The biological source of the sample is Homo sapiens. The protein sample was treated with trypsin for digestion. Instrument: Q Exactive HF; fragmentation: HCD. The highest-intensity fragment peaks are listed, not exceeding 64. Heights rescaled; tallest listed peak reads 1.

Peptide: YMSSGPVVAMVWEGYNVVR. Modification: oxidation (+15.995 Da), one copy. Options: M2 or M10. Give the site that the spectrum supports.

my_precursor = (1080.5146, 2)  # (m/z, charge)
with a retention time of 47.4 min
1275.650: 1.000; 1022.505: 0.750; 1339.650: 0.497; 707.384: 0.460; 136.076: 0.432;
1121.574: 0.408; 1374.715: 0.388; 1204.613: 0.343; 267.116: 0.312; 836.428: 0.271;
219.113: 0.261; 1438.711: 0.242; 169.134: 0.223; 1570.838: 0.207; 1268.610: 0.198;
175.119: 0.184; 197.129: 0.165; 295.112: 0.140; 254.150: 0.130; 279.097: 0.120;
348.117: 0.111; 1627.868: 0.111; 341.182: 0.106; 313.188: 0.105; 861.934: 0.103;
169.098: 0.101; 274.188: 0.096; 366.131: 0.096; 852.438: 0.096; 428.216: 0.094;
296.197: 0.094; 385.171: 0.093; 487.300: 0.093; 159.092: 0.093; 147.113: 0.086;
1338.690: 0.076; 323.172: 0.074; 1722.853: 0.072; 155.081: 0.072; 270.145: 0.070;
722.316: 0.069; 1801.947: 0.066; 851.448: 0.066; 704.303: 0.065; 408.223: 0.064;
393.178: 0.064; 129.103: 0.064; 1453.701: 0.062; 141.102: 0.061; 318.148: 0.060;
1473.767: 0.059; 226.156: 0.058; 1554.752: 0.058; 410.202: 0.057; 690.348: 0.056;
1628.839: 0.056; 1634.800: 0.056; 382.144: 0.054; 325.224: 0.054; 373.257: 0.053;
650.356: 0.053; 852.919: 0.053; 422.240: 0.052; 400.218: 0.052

When tested against y10 at 1268.610, y11 at 1339.650 and y12 at 1438.711, the placement at M10 holds and the placement at M2 does not. The answer is M10, corresponding to YMSSGPVVAM(ox)VWEGYNVVR.

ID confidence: very high
Labelled peaks: 136.076 is immonium Y | 155.081 is int. GP | 159.092 is immonium W | 169.134 is int. PV-CO | 175.119 is y1 | 197.129 is int. PV | 254.150 is int. GPV | 267.116 is a2 | 274.188 is y2 | 295.112 is b2 | 296.197 is int. PVV | 313.188 is int. NVV | 318.148 is int. VAM(ox) | 341.182 is int. SGPV | 373.257 is y3 | 382.144 is b3 | 487.300 is y4 | 650.356 is y5 | 690.348 is y6-NH3 | 704.303 is b7-H2O | 707.384 is y6 | 722.316 is b7 | 836.428 is y7 | 1022.505 is y8 | 1121.574 is y9 | 1204.613 is y10-CH4SO | 1268.610 is y10 | 1275.650 is y11-CH4SO | 1339.650 is y11 | 1374.715 is y12-CH4SO | 1438.711 is y12 | 1570.838 is y14-CH4SO | 1627.868 is y15-CH4SO